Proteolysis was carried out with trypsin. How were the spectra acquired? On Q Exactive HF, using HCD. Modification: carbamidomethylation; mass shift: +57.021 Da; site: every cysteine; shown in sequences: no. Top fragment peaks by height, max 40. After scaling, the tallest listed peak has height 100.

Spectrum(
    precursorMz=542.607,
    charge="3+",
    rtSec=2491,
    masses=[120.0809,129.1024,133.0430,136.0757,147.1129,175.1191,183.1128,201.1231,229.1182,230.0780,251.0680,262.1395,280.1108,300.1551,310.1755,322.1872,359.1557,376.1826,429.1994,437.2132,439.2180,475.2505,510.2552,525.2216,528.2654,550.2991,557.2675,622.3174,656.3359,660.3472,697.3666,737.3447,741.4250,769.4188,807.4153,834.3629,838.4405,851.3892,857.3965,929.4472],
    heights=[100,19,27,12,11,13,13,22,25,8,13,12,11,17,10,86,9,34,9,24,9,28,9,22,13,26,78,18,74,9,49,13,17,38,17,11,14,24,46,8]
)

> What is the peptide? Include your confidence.
#1 IRDGDVLCFIDFR: firm

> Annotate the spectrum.
120.0809 F immonium, 322.1872 y2+, 557.2675 b5+, 656.3359 b6+, 697.3666 y5+, 857.3965 y6+, 769.4188 b7+, 133.0430 C(cam) immonium, 550.2991 y4+, 437.2132 y3+, 741.4250 a7+, 175.1191 y1+, 429.1994 y6++, 929.4472 b8+
Likely also present: EVVEAFVNDFVNDK (3+, m/z 542.27): 147.1129 y1+, 229.1182 b2+, 262.1395 y2+, 376.1826 y3+, 475.2505 y4+, 528.2654 b5+, 622.3174 y5+, 737.3447 y6+, 851.3892 y7+